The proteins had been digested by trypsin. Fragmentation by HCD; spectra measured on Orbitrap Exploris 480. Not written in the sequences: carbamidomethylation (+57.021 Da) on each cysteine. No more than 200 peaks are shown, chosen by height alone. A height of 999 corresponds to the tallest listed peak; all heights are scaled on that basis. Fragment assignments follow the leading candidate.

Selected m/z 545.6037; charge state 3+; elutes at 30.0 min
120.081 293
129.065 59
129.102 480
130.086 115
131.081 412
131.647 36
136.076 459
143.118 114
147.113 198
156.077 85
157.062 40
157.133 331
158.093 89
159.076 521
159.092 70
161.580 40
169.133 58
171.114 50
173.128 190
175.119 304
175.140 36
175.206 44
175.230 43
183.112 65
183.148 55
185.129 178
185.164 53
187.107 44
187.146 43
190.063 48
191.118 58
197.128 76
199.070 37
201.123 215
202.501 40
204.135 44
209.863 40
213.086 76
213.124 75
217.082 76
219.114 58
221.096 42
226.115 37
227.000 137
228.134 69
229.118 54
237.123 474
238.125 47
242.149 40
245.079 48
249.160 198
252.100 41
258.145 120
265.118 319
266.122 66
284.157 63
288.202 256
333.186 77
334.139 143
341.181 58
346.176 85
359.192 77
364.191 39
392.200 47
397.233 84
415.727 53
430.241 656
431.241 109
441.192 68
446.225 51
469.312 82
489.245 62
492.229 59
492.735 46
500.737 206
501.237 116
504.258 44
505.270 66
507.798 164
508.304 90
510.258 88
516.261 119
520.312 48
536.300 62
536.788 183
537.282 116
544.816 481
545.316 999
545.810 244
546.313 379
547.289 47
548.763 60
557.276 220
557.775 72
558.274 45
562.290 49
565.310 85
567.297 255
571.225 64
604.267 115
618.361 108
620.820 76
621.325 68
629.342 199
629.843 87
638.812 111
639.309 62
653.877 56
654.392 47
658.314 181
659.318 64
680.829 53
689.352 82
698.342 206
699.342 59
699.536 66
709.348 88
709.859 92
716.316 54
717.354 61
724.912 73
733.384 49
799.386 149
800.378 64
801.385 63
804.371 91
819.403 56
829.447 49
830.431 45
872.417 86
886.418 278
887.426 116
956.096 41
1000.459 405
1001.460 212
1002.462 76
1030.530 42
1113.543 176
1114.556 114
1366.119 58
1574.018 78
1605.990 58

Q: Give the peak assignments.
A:
mz,ion
175.119,y1
333.186,y3
430.241,y4
567.297,y5
284.157,y5^2
698.342,y6
799.386,y7
886.418,y8
1000.459,y9
500.737,y9^2
1113.543,y10
557.276,y10^2
638.812,y11^2
159.076,b2
258.145,b3
359.192,b4
158.093,y1-17
548.763,y10-17^2
341.181,b4-18
131.081,a2
136.076,immonium Y
431.241,y4 iso1
501.237,y9^2 iso1
557.775,y10^2 iso1
558.274,y10^2 iso2
639.309,y11^2 iso1
699.342,y6 iso1
887.426,y8 iso1
1001.460,y9 iso1
1002.462,y9 iso2
1114.556,y10 iso1

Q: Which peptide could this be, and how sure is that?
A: SAVTYLNSTMHPGTR
Assignment confidence: near certain, 99%